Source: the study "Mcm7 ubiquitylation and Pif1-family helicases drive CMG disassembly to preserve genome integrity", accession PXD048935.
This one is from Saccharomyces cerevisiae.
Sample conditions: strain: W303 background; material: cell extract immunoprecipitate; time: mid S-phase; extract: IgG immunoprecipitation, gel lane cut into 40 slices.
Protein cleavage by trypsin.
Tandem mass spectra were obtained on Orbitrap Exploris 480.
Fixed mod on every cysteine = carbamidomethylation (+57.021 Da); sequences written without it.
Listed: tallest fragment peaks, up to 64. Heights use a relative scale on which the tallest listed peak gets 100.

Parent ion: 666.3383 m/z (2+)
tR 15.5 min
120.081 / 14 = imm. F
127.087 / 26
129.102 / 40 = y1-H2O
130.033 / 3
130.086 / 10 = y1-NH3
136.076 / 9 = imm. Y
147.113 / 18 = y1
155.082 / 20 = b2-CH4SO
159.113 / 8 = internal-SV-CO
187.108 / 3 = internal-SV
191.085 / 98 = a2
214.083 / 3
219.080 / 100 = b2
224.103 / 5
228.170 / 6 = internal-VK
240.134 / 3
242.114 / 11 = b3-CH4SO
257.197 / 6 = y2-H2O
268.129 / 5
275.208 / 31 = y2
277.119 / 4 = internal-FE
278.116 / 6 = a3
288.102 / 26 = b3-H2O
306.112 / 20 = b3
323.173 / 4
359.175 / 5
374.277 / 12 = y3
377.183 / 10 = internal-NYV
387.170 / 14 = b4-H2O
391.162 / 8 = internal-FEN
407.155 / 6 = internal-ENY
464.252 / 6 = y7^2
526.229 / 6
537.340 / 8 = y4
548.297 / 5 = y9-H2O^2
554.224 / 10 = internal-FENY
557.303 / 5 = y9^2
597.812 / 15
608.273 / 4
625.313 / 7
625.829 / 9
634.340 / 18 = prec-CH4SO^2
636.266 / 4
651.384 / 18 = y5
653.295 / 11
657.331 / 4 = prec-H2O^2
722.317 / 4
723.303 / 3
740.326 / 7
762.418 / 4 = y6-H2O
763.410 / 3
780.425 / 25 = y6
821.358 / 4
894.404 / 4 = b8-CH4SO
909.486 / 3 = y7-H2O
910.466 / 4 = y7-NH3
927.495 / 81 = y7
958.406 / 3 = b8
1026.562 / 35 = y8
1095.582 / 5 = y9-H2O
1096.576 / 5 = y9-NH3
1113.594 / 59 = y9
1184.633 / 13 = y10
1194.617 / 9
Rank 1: M[+15.9949]ASVFENYVKK (confidence 0.99)
Modifications: oxidation on M1
Formula: C60H94N14O18S
Precursor error: +2.2 ppm
Cleavages seen: 10 of 10
Source protein: Cell division control protein 53 (CDC53, Q12018)
Taxon: Saccharomyces cerevisiae
Neutral mass: 1330.662 Da
Stretches of unproven order: none